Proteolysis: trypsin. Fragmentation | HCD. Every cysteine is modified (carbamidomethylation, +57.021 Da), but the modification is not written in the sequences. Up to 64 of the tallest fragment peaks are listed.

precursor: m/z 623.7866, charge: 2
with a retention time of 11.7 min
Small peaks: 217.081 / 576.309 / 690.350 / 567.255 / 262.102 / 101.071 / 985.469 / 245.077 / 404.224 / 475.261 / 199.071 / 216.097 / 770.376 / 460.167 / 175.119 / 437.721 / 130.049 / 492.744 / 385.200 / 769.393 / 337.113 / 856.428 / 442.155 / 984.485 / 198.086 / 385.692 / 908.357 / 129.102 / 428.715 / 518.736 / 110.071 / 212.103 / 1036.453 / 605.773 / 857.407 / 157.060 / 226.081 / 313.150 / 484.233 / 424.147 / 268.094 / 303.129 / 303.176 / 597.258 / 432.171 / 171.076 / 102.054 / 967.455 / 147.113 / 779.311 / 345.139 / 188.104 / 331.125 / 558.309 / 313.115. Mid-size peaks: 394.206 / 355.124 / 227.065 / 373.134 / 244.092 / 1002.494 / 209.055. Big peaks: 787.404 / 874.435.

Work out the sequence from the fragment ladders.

A neutral mass of 1245.559 Da follows from the precursor at m/z 623.7866 with charge 2+.

Reading the y ions from the C-terminus, with water plus a proton (19.018) as the start:
y1 175.119: +156.101 = R
y2 303.176: +128.057 = Q
y3 404.224: +101.048 = T
y4 475.261: +71.037 = A
y5 576.309: +101.048 = T
y6 690.350: +114.041 = N
y7 787.404: +97.054 = P
y8 874.435: +87.031 = S
y9 1002.494: +128.059 = Q
MH+ minus the last y ion: 244.07 = tentatively D + E, or M(+15.99) + P, order unknown

Starting from a proton (1.007), the b series reads from the N-terminus:
b2 245.077: +244.070 = tentatively D + E, or M(+15.99) + P, order unknown
b3 373.134: +128.057 = Q
b4 460.167: +87.033 = S

The steps fix {244.070}QSPNTATQR, where a mass stands for residues that they leave open.

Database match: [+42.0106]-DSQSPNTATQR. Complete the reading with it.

244.070 = [+42.0106]-DS (calculated 244.070)
Its calculated mass is 1245.559 Da, and the precursor gives 1245.559.

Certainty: firm
Peaks accounted for: 101.071: imm Q | 130.049: a1 | 175.119: y1 | 188.104: int SQ-CO | 198.086: int SQ-H2O | 212.103: int PN | 216.097: int SQ | 217.081: a2 | 227.065: b2-H2O | 245.077: b2 | 303.129: int SQS | 303.176: y2 | 313.150: int QSP | 345.139: a3 | 355.124: b3-H2O | 373.134: b3 | 385.200: y7-H2O 2+ | 385.692: y7-NH3 2+ | 394.206: y7 2+ | 404.224: y3 | 428.715: y8-H2O 2+ | 432.171: a4 | 437.721: y8 2+ | 442.155: b4-H2O | 460.167: b4 | 475.261: y4 | 492.744: y9-H2O 2+ | 576.309: y5 | 690.350: y6 | 769.393: y7-H2O | 770.376: y7-NH3 | 787.404: y7 | 856.428: y8-H2O | 857.407: y8-NH3 | 874.435: y8 | 984.485: y9-H2O | 985.469: y9-NH3 | 1002.494: y9